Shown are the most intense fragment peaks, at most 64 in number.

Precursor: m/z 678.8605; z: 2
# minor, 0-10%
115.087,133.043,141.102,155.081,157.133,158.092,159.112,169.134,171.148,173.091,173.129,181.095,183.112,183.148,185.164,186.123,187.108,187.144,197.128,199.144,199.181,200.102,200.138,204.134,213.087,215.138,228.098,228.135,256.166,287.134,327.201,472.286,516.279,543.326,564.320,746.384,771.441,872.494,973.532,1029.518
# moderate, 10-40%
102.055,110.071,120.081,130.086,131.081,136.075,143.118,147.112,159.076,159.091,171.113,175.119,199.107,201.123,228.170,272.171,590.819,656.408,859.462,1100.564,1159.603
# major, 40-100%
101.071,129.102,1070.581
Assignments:
175.119: y1
272.171: y2
472.286: y4
543.326: y5
656.408: y6
771.441: y7
872.494: y8
973.532: y9
1070.581: y10
159.076: b2
287.134: b3
158.092: y1-NH3
590.819: y11-H2O^2
131.081: a2
101.071: imm(Q)
Candidate: SAQPTTDLASLPR
ID confidence: confident
Modifications: none
Elemental formula: C57H97N17O21
Error: +1.4 ppm
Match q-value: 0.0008
Protein match: Uncharacterized protein (PHATRDRAFT_49286, B7GA37)
Position in protein: 101-113
Species: Phaeodactylum tricornutum
Precursor neutral mass: 1355.706 Da
Order not shown by the fragments: S1-A2, S10-L11

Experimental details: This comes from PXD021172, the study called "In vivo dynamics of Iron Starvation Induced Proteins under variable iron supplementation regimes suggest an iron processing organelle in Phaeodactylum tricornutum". Sample species: Phaeodactylum tricornutum. Proteolysis was carried out with trypsin. MS/MS acquired on Q Exactive Plus.